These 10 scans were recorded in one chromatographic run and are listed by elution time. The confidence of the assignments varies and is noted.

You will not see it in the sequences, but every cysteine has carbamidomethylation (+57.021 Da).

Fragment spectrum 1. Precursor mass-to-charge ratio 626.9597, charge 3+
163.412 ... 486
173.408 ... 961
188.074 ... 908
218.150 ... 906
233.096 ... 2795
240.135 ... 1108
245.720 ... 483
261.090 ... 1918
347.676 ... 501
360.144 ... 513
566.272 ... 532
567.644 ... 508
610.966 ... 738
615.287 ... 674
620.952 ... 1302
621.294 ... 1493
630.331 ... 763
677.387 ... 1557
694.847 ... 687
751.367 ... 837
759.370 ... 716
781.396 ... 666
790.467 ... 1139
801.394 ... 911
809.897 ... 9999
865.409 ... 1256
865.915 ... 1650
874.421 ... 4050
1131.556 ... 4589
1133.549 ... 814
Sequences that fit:
1. METEEKPTEEN[Deamidated]LTQAK - 0.45
2. METEEKPTEENLTQ[Deamidated]AK - 0.40
3. anything else - 0.15
Interpreted peaks for the leading candidate:
y2 218.150
a2 233.096
b2 261.090
y10²⁺ 566.272
prec-H2O³⁺ 620.952
prec-NH3³⁺ 621.294
y11²⁺ 630.331
y12²⁺ 694.847
y13²⁺ 759.370
y14-NH3²⁺ 801.394
y14²⁺ 809.897
y15-H2O²⁺ 865.409
y15-NH3²⁺ 865.915
y15²⁺ 874.421
y10 1131.556

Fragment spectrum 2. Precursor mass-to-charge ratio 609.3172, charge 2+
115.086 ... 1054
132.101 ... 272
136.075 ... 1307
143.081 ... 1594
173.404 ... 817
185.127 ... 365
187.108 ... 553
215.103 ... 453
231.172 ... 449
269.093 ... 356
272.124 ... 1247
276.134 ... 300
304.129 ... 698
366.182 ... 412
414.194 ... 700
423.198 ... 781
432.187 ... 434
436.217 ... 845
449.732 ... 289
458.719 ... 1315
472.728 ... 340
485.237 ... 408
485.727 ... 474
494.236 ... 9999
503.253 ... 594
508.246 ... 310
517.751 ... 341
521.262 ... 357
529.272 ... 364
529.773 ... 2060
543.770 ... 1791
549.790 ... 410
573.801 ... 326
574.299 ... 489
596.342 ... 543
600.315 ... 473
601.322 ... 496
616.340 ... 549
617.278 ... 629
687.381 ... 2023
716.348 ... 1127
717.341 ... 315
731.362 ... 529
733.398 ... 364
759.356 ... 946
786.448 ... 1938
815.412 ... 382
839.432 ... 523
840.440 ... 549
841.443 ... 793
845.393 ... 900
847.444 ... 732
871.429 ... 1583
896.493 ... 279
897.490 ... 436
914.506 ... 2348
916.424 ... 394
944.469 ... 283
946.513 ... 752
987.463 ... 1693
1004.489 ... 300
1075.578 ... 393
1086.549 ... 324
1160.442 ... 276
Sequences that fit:
1. AAEVNHHLDVL - 0.99
Interpreted peaks:
a2 115.086
y1 132.101
b2 143.081
DV-CO internal 187.108
DV internal 215.103
y2 231.172
b3 272.124
b5 485.237
b9-NH3²⁺ 485.727
b9²⁺ 494.236
y9-H2O²⁺ 529.272
y9-NH3²⁺ 529.773
b10²⁺ 543.770
y10²⁺ 573.801
y5 596.342
prec-H2O²⁺ 600.315
a7 731.362
y6 733.398
b7 759.356
y7 847.444
y8 946.513
b9 987.463

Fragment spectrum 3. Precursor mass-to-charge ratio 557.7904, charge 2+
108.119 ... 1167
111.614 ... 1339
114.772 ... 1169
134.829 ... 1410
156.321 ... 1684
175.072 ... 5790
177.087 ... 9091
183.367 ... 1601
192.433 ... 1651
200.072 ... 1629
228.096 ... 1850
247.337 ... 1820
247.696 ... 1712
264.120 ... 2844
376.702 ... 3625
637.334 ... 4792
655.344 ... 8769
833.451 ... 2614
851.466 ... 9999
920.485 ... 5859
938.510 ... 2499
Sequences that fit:
1. APALTNSPVSSA - 0.85
2. anything else - 0.15
Interpreted peaks:
SS internal 175.072
y2 177.087
y3 264.120
b7-H2O 637.334
b7 655.344
b9-H2O 833.451
b9 851.466
b10-H2O 920.485

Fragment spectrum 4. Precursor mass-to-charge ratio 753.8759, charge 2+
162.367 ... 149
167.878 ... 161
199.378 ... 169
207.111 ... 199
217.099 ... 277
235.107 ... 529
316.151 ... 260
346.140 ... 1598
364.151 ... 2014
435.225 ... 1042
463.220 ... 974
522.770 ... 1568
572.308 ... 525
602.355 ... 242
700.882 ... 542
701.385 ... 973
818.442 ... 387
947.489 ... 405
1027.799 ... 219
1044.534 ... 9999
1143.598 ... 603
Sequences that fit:
1. FSEVPESQ[Deamidated]VTVQR - 0.85
2. FSEVPESQVTVQ[Deamidated]R - 0.10
Interpreted peaks for the leading candidate:
a2 207.111
b2-H2O 217.099
b2 235.107
SEV internal 316.151
b3-H2O 346.140
b3 364.151
a4 435.225
b4 463.220
y9²⁺ 522.770
y10²⁺ 572.308
y5 602.355
y7 818.442
y8 947.489
y9 1044.534
y10 1143.598

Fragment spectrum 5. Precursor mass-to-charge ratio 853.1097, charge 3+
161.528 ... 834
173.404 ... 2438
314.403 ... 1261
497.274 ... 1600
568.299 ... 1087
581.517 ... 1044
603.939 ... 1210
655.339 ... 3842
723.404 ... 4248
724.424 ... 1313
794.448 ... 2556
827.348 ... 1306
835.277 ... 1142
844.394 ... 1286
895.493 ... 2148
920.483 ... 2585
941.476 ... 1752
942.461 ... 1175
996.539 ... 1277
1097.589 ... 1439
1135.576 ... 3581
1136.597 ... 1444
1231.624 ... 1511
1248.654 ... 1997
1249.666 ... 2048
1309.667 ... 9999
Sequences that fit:
1. LSQPAPSPTAANLPDTTTAGAVSVYK - 0.90
Interpreted peaks:
b5 497.274
y13²⁺ 655.339
y7 723.404
y8 794.448
y9 895.493
y10 996.539
y11 1097.589
b12 1135.576
b13-NH3 1231.624
b13 1248.654
b13 M+1 1249.666
y13 1309.667

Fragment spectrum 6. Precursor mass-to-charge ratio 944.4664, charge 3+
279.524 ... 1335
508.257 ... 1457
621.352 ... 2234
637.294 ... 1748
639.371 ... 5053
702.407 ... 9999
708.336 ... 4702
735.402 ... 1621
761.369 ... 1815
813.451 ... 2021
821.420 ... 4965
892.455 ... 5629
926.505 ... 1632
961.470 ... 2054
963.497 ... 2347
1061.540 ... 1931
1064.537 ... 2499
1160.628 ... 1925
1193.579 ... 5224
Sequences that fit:
1. IHVSPSNPTGAVYSEVETAAIAEFADR - 0.90
Interpreted peaks:
y4 508.257
y5 637.294
y6 708.336
b15-H2O²⁺ 761.369
y7 821.420
y8 892.455
b19-H2O²⁺ 961.470
y9 963.497
b11 1061.540
y10 1064.537
b12 1160.628
y11 1193.579

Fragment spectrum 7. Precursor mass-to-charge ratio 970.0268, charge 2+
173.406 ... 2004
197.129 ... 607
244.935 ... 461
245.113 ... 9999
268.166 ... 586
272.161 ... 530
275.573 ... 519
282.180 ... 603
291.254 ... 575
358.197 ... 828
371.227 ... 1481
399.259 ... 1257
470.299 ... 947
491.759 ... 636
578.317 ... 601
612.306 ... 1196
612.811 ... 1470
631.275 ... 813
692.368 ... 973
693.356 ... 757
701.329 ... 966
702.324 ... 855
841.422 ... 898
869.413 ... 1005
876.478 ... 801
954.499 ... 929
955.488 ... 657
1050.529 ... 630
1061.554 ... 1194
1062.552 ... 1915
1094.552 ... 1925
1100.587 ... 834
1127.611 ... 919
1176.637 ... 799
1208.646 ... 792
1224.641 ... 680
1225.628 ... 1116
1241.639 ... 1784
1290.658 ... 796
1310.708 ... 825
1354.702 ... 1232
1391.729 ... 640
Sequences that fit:
1. VVTVAPGIM[Oxidation]DTPLLGTLPE - 0.60
2. VVTVAP[Oxidation]GIMDTPLLGTLPE - 0.30
Interpreted peaks for the leading candidate:
y2 245.113
VAP internal 268.166
TVA internal 272.161
b3-H2O 282.180
y3 358.197
VTVA internal 371.227
b4 399.259
b5 470.299
PGIM[Oxidation]DT internal 631.275
b13 1310.708
y13-H2O 1354.702

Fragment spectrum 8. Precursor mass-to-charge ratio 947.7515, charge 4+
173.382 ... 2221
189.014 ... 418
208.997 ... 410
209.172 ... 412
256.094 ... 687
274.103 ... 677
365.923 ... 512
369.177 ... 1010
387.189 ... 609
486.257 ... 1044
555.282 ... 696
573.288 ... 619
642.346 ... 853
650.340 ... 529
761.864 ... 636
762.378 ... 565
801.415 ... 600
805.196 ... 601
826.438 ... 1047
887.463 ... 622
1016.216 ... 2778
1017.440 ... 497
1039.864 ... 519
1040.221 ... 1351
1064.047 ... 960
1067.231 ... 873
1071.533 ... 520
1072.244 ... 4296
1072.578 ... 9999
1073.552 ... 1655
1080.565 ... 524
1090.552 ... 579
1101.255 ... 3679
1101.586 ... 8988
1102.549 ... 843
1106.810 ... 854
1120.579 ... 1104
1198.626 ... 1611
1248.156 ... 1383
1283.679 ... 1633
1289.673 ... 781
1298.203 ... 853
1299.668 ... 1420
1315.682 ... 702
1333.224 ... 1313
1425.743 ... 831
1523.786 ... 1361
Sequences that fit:
1. DGTLVSPAPVNAAVVGVIYGGSFAKTPAAQHFFDALAK at M+1 - 0.90
Interpreted peaks:
b3-H2O 256.094
b3 274.103
b4-H2O 369.177
b4 387.189
b5 486.257
b6-H2O 555.282
b6 573.288
y30³⁺ 1016.216
y20²⁺ 1064.047
y32³⁺ 1072.244
y32³⁺ M+1 1072.578
y33³⁺ 1101.255
y33³⁺ M+1 1101.586
y21²⁺ 1120.579
y23²⁺ 1198.626
y24²⁺ 1248.156
y12 1315.682
y26²⁺ 1333.224
y28²⁺ 1425.743

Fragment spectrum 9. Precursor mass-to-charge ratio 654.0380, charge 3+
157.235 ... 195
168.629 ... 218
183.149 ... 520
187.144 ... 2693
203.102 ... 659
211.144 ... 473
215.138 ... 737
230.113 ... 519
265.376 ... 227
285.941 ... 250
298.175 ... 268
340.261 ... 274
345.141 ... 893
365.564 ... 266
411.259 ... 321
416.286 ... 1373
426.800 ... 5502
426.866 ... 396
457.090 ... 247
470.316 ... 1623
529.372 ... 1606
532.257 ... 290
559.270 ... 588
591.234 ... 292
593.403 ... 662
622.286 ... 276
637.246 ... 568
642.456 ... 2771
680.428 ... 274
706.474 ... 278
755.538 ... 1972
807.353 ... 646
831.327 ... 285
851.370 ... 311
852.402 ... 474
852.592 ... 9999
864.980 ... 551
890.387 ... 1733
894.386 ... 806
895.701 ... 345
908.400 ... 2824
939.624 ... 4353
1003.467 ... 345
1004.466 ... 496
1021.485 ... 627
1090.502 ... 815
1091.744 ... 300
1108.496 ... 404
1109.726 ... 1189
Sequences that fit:
1. TITQDYQ[Deamidated]GLSPLLIGVLK - 0.90
Interpreted peaks:
PL-CO internal 183.149
a2 187.144
PL internal 211.144
b2 215.138
TQ internal 230.113
b3-H2O 298.175
LLI internal 340.261
TQD internal 345.141
LSPL internal 411.259
y4 416.286
y8²⁺ 426.800
y9²⁺ 470.316
y5 529.372
b5 559.270
PLLIGV internal 593.403
y6 642.456
y7 755.538
b7 851.370
y8 852.592
y16-NH3²⁺ 864.980
b8-H2O 890.387
b8 908.400
y9 939.624
b9-H2O 1003.467
b9-NH3 1004.466
b9 1021.485
b10-H2O 1090.502
y11 1109.726

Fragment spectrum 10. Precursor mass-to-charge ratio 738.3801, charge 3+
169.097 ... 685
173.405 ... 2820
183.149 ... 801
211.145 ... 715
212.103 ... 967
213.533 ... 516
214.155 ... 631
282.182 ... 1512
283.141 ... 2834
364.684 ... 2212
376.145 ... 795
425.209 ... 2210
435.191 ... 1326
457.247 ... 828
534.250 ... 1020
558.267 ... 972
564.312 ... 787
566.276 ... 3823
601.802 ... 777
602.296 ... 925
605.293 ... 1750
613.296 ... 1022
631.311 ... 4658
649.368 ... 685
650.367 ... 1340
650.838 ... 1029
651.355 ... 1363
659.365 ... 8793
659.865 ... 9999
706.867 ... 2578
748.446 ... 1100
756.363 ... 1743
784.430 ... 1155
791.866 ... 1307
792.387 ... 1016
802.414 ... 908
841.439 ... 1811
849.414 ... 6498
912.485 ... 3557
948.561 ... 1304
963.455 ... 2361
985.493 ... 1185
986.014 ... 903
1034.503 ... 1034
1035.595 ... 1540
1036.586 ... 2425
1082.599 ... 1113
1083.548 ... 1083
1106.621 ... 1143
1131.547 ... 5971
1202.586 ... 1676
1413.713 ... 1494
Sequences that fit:
1. AVPSYSPVPLAPANPFADANSK - 0.90
Interpreted peaks:
PLA internal 282.182
PAN internal 283.141
y8²⁺ 425.209
PSYS internal 435.191
y5 534.250
PLAPAN internal 564.312
y11²⁺ 566.276
y12²⁺ 601.802
b6 605.293
PSYSPV internal 631.311
y14²⁺ 706.867
y8 849.414
y9 963.455
y10 1034.503
b11 1082.599
y11 1131.547
y12 1202.586

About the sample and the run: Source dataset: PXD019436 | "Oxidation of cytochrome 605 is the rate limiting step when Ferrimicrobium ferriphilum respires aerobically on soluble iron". Origin (species): Ferrimicrobium acidiphilum DSM 19497. Sample conditions: strain: DSM 19497; material: cells. The digest was prepared with trypsin. Measured on Orbitrap Fusion (HCD).